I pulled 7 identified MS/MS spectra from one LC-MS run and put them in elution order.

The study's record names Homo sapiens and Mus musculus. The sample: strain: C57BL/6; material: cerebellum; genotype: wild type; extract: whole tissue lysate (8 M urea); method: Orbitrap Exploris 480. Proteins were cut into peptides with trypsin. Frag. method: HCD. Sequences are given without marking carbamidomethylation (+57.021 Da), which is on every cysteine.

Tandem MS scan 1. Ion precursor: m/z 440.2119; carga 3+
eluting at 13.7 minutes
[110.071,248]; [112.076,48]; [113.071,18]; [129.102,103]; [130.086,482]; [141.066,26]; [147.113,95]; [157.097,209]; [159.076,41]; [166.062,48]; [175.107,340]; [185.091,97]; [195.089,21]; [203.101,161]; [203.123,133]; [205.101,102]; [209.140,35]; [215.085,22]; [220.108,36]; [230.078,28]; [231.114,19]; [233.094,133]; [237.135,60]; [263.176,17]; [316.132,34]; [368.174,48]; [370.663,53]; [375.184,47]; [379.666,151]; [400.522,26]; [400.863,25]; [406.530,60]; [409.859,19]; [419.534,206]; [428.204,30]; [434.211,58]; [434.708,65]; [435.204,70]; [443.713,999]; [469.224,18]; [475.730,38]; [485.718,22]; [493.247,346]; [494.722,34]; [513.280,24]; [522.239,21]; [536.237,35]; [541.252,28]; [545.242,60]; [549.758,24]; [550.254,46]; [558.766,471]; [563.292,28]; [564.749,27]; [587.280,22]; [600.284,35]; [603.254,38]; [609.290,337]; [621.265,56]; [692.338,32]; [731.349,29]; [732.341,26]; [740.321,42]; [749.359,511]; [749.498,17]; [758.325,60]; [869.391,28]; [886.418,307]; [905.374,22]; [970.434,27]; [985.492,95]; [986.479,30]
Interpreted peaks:
| m/z | ion |
|---|---|
| 147.113 | y1 |
| 563.292 | y4 |
| 692.338 | y5 |
| 749.359 | y6 |
| 375.184 | y6++ |
| 886.418 | y7 |
| 443.713 | y7++ |
| 985.492 | y8 |
| 493.247 | y8++ |
| 558.766 | y9++ |
| 609.290 | y10++ |
| 406.530 | y10+++ |
| 203.101 | b2 |
| 522.239 | b9++ |
| 129.102 | y1-H2O |
| 130.086 | y1-NH3 |
| 731.349 | y6-H2O |
| 869.391 | y7-NH3 |
| 434.708 | y7-H2O++ |
| 435.204 | y7-NH3++ |
| 549.758 | y9-H2O++ |
| 550.254 | y9-NH3++ |
| 600.284 | y10-H2O++ |
| 185.091 | b2-H2O |
| 316.132 | b3-H2O |
| 175.107 | a2 |
| 434.211 | parent-H2O+++ |
| 195.089 | internal HG |
| 203.123 | internal MV-CO |
| 205.101 | internal TM-CO |
| 209.140 | internal VH-CO |
| 215.085 | internal TM-H2O |
| 231.114 | internal MV |
| 233.094 | internal TM |
| 237.135 | internal VH |
| 368.174 | internal MVH |
| 469.224 | internal TMVH |
| 110.071 | imm. H |
Best hit: TTMVHGERMEK
How sure: confident
Next best: -
Bonds covered: 9 of 10; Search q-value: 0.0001

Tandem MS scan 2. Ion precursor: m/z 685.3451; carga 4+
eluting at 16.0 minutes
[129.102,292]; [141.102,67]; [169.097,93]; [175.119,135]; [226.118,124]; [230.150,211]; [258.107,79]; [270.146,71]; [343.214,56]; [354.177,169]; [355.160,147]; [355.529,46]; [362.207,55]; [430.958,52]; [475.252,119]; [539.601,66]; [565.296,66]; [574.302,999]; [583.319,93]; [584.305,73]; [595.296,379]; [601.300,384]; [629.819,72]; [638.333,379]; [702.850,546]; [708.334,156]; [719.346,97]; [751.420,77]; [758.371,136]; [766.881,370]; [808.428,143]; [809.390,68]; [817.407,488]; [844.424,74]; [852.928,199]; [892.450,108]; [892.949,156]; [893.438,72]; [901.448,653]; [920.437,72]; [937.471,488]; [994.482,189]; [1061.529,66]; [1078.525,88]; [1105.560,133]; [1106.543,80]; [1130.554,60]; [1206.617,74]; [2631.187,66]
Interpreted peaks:
| m/z | ion |
|---|---|
| 175.119 | y1 |
| 343.214 | y3 |
| 362.207 | y6++ |
| 475.252 | y8++ |
| 574.302 | y10++ |
| 638.333 | y11++ |
| 702.850 | y12++ |
| 766.881 | y13++ |
| 817.407 | y14++ |
| 852.928 | y15++ |
| 901.448 | y16++ |
| 601.300 | y16+++ |
| 994.482 | y18++ |
| 1078.525 | y20++ |
| 719.346 | y20+++ |
| 230.150 | b2 |
| 583.319 | b5 |
| 751.420 | b7 |
| 808.428 | b8 |
| 937.471 | b9 |
| 1105.560 | b11 |
| 1206.617 | b12 |
| 1130.554 | y10-NH3 |
| 565.296 | y10-H2O++ |
| 629.819 | y11-NH3++ |
| 758.371 | y13-NH3++ |
| 844.424 | y15-NH3++ |
| 892.450 | y16-H2O++ |
| 892.949 | y16-NH3++ |
| 920.437 | b9-NH3 |
| 595.296 | b12-NH3++ |
| 141.102 | internal PA-CO |
| 169.097 | internal PA |
| 226.118 | internal PQ |
| 258.107 | internal QE |
| 270.146 | internal PAT |
| 354.177 | internal PQQ |
| 355.160 | internal EQP |
Best hit: TKPQQPAGEPATQEQPTPESRHPAR
How sure: confident
Next best: -
Bonds covered: 15 of 24; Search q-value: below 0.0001; Organism: Mus musculus

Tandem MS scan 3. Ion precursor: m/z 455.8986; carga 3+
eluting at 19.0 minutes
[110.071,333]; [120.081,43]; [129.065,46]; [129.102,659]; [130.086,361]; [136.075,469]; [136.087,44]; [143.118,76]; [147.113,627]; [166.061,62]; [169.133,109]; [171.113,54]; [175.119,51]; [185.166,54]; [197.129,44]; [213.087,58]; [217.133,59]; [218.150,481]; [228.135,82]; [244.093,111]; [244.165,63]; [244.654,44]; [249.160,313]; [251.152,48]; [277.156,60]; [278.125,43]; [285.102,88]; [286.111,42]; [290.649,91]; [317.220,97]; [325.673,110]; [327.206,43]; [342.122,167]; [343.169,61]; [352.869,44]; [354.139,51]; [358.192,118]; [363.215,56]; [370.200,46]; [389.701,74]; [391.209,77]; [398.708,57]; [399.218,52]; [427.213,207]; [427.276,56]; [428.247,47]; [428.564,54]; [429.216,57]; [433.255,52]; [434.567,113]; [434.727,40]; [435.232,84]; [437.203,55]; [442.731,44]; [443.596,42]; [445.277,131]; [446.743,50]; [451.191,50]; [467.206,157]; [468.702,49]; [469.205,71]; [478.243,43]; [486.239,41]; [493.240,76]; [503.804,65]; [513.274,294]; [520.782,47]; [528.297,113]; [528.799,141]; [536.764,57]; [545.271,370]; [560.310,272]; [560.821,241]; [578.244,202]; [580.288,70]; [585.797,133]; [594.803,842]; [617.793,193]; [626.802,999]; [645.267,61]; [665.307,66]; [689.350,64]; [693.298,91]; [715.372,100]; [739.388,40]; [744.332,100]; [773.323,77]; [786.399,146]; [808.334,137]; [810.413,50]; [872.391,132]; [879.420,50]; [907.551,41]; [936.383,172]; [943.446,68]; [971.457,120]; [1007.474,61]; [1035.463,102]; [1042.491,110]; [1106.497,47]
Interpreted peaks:
| m/z | ion |
|---|---|
| 147.113 | y1 |
| 218.150 | y2 |
| 317.220 | y3 |
| 445.277 | y4 |
| 560.310 | y5 |
| 689.350 | y6 |
| 786.399 | y7 |
| 545.271 | y9++ |
| 626.802 | y10++ |
| 277.156 | b2 |
| 433.255 | b3 |
| 217.133 | b3++ |
| 580.288 | b4 |
| 290.649 | b4++ |
| 129.102 | y1-H2O |
| 130.086 | y1-NH3 |
| 428.247 | y4-NH3 |
| 513.274 | y9-CH4SO++ |
| 536.764 | y9-NH3++ |
| 594.803 | y10-CH4SO++ |
| 617.793 | y10-H2O++ |
| 249.160 | a2 |
| 434.567 | parent-CH4SO+++ |
| 467.206 | internal YRM(ox) |
| 136.075 | imm. Y |
Best hit: IYRM(ox)PEDQVAK
How sure: confident
Next best: -
Bonds covered: 10 of 10; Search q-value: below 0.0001; Organism: Mus musculus

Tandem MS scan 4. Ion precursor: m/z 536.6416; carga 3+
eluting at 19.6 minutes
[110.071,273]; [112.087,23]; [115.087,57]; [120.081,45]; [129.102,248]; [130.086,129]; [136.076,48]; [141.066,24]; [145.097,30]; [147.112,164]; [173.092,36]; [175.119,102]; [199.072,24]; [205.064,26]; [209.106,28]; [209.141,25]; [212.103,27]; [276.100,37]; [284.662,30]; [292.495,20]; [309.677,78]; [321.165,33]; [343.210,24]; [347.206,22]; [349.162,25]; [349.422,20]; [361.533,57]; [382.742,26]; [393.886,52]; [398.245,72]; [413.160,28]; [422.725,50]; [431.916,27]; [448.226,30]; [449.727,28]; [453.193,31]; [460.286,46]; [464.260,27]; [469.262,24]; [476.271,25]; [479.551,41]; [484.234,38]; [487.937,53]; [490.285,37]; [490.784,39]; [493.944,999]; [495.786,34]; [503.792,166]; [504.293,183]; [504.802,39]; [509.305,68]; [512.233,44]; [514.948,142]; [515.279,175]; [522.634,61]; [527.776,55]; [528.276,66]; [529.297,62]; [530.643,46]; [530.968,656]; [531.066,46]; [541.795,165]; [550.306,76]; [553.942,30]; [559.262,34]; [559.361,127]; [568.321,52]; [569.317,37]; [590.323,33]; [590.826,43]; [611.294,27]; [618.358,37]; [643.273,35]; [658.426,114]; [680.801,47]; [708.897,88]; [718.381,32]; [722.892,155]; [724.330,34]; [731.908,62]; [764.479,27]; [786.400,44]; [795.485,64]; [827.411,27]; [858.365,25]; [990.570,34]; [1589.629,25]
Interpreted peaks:
| m/z | ion |
|---|---|
| 147.112 | y1 |
| 509.305 | y5 |
| 764.479 | y7 |
| 382.742 | y7++ |
| 990.570 | y9 |
| 495.786 | y9++ |
| 618.358 | b5 |
| 309.677 | b5++ |
| 422.725 | b7++ |
| 550.306 | b9++ |
| 129.102 | y1-H2O |
| 130.086 | y1-NH3 |
| 827.411 | b7-NH3 |
| 541.795 | b9-NH3++ |
| 590.323 | b10-NH3++ |
| 722.892 | b13-NH3++ |
| 530.643 | parent-H2O+++ |
| 530.968 | parent-NH3+++ |
| 112.087 | imm. R-NH3 |
| 590.826 | b10-NH3++ iso1 |
Best hit: (pyro)-QPRPRPEVRPPPAK
How sure: fairly confident
Next best: -
Bonds covered: 4 of 13; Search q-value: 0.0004

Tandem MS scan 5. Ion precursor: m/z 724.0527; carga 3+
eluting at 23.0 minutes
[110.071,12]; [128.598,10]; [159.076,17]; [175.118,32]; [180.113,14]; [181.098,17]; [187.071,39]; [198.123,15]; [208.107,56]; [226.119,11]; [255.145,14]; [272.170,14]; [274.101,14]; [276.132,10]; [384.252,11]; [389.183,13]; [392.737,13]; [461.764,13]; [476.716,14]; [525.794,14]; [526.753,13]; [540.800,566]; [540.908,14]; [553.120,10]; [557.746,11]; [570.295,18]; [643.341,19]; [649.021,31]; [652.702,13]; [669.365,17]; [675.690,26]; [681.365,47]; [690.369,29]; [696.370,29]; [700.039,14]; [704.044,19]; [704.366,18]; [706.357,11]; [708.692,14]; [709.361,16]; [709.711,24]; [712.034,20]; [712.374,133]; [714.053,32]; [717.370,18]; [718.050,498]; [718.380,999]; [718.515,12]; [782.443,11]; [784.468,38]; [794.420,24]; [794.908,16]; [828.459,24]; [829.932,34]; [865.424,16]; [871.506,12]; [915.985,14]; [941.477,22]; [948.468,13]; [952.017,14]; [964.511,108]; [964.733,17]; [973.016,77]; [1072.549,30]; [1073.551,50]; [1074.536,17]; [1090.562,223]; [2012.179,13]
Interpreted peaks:
| m/z | ion |
|---|---|
| 175.118 | y1 |
| 272.170 | y2 |
| 570.295 | y6 |
| 669.365 | y7 |
| 461.764 | y9++ |
| 540.800 | y11++ |
| 696.370 | y14++ |
| 973.016 | y20++ |
| 681.365 | y21+++ |
| 226.119 | b2 |
| 1090.562 | b11 |
| 255.145 | y2-NH3 |
| 794.420 | y16-NH3++ |
| 829.932 | y17-NH3++ |
| 915.985 | y19-NH3++ |
| 964.511 | y20-NH3++ |
| 208.107 | b2-H2O |
| 1072.549 | b11-H2O |
| 941.477 | b20-NH3++ |
| 198.123 | a2 |
| 718.050 | parent-H2O+++ |
| 718.380 | parent-NH3+++ |
| 159.076 | internal AS |
| 187.071 | internal DA |
| 274.101 | internal DAS |
Best hit: QPPTAAGRPVDASPRVPGGSPR
How sure: fairly confident
Next best: -
Bonds covered: 9 of 21; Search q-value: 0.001

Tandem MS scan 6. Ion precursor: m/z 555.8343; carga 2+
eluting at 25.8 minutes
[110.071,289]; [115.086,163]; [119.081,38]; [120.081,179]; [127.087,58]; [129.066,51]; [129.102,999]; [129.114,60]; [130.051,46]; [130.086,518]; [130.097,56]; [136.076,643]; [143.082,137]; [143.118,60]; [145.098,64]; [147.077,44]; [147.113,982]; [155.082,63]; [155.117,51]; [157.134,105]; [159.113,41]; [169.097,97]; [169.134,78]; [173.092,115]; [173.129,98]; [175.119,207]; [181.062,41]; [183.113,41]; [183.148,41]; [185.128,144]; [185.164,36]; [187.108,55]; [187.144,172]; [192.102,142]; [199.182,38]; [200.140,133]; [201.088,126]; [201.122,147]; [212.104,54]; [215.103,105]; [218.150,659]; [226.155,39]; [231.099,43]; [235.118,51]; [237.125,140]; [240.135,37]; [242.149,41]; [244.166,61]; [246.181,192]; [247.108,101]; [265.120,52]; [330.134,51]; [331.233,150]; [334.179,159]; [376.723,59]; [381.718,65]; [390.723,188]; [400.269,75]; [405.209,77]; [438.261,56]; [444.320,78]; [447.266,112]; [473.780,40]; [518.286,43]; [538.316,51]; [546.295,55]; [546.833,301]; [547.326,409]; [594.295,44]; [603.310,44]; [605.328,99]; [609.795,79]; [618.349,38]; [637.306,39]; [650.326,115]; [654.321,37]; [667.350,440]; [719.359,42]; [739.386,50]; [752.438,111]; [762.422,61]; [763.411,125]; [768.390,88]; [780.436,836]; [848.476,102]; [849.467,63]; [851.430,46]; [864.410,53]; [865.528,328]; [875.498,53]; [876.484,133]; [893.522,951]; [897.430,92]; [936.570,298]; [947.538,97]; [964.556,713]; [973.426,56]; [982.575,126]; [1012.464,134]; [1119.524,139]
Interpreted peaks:
| m/z | ion |
|---|---|
| 147.113 | y1 |
| 218.150 | y2 |
| 331.233 | y3 |
| 444.320 | y4 |
| 538.316 | b5 |
| 667.350 | b6 |
| 334.179 | b6++ |
| 780.436 | b7 |
| 390.723 | b7++ |
| 893.522 | b8 |
| 447.266 | b8++ |
| 964.556 | b9 |
| 129.102 | y1-H2O |
| 130.086 | y1-NH3 |
| 200.140 | y2-H2O |
| 201.122 | y2-NH3 |
| 650.326 | b6-NH3 |
| 762.422 | b7-H2O |
| 763.411 | b7-NH3 |
| 381.718 | b7-H2O++ |
| 875.498 | b8-H2O |
| 876.484 | b8-NH3 |
| 438.261 | b8-H2O++ |
| 947.538 | b9-NH3 |
| 473.780 | b9-H2O++ |
| 752.438 | a7 |
| 865.528 | a8 |
| 546.833 | parent-H2O++ |
| 547.326 | parent-NH3++ |
| 127.087 | internal GP-CO |
| 155.082 | internal GP |
| 157.134 | internal LA-CO |
| 185.128 | internal LA |
| 129.114 | imm. R |
Best hit: QGPRVEILAK
How sure: confident
Next best: -
Bonds covered: 5 of 9; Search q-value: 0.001

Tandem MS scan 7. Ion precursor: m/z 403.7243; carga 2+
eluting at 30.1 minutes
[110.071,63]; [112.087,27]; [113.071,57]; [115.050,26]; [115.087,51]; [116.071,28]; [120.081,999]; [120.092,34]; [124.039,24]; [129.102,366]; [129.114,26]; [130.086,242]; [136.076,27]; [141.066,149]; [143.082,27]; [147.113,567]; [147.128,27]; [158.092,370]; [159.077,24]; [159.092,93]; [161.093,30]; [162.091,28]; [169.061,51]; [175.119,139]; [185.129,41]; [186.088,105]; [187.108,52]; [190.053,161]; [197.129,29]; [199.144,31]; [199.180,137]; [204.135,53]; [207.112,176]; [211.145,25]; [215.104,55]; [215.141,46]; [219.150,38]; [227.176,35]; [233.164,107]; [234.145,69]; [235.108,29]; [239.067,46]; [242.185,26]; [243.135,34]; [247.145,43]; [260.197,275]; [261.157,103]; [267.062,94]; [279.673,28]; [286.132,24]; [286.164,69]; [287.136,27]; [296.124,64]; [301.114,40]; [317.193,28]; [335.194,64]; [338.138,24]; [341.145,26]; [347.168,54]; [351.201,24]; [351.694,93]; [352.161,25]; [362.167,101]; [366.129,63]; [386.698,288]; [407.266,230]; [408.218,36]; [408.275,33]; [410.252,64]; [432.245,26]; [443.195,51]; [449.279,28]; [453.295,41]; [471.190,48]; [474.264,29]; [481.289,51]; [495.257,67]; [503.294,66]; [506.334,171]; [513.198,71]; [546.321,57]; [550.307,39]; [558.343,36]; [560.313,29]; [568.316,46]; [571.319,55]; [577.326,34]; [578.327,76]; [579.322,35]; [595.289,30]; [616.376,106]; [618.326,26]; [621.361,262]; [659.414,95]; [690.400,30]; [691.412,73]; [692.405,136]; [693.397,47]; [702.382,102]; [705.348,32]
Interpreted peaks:
| m/z | ion |
|---|---|
| 147.113 | y1 |
| 260.197 | y2 |
| 407.266 | y3 |
| 506.334 | y4 |
| 621.361 | y5 |
| 692.405 | y6 |
| 186.088 | b2 |
| 301.114 | b3 |
| 129.102 | y1-H2O |
| 130.086 | y1-NH3 |
| 242.185 | y2-H2O |
| 169.061 | b2-NH3 |
| 158.092 | a2 |
| 120.081 | imm. F |
Best hit: NADVFLK
How sure: confident
Next best: -
Bonds covered: 6 of 6; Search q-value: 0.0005